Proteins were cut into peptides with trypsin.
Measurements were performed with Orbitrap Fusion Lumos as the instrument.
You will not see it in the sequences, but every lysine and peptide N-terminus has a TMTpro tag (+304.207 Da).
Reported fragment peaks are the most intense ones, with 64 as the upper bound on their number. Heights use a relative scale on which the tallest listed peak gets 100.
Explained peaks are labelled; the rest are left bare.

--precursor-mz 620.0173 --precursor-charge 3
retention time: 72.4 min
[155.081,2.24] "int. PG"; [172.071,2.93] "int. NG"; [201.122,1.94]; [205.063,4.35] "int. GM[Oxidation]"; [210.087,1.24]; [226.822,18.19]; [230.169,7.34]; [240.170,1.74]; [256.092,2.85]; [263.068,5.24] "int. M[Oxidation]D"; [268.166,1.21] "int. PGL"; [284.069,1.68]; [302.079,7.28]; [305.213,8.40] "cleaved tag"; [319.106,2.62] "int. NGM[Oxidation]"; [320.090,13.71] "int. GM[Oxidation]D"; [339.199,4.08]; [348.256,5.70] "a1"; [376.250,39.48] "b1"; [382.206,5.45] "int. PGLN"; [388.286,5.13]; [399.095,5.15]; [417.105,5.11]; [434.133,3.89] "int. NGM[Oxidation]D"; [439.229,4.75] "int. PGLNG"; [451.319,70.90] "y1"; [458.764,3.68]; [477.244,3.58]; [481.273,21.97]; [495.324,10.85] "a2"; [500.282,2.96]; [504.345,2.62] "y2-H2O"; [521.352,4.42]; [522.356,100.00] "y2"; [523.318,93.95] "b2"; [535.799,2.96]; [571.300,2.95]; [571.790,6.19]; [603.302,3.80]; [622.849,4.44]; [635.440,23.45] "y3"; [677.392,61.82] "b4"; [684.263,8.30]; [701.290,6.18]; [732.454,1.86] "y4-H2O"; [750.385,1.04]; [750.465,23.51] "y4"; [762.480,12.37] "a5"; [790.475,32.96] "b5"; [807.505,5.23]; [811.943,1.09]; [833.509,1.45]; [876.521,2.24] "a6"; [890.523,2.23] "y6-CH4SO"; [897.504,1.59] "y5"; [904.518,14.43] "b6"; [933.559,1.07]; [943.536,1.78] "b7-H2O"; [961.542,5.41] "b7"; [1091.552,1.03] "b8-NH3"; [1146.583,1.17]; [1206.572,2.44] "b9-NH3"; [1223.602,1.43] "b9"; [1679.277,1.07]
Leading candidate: AFPGLNGM[Oxidation]DLAK [0.99]
Formula: C71[13C]14H138N16[15N]4O23S | Calculated mass: 1857.0316 Da | Explained intensity: 80% | Bonds covered: 10 of 11 | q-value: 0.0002 | Measured neutral mass: 1857.030 Da | Residues the ladder does not order: P3-G4